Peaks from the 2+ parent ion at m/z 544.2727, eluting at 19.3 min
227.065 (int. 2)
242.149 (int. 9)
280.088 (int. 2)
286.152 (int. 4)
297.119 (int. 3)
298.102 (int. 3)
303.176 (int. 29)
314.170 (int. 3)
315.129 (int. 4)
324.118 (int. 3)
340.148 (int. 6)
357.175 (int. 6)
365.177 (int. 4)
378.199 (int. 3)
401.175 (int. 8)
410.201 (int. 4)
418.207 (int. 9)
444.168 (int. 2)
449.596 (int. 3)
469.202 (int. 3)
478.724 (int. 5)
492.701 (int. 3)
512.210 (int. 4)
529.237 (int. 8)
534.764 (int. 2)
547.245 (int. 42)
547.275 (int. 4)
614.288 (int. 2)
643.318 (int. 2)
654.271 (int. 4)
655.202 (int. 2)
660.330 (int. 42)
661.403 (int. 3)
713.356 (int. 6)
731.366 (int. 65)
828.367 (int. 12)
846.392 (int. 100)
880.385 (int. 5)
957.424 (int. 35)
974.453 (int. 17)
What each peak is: 303.176 -> y2, 418.207 -> y3, 547.245 -> y4, 660.330 -> y5, 731.366 -> y6, 846.392 -> y7, 974.453 -> y8, 242.149 -> b2, 357.175 -> b3, 286.152 -> y2-NH3, 401.175 -> y3-NH3, 529.237 -> y4-H2O, 713.356 -> y6-H2O, 957.424 -> y8-NH3, 478.724 -> y8-H2O^2, 340.148 -> b3-NH3, 410.201 -> b4-H2O, 314.170 -> ALE internal, 315.129 -> QDA internal
Interpretation: LQDALEDQR (99%)
Formula: C44H74N14O18 | Monoisotopic mass: 1086.5306 Da | Backbone bonds with an ion: 7 of 8 | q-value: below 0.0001 | Precursor neutral mass: 1086.531 Da | Residues whose order the peaks leave open: Q8-R9

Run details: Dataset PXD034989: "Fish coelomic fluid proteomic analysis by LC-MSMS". Proteolysis was carried out with trypsin. Acquisition was done on timsTOF Pro.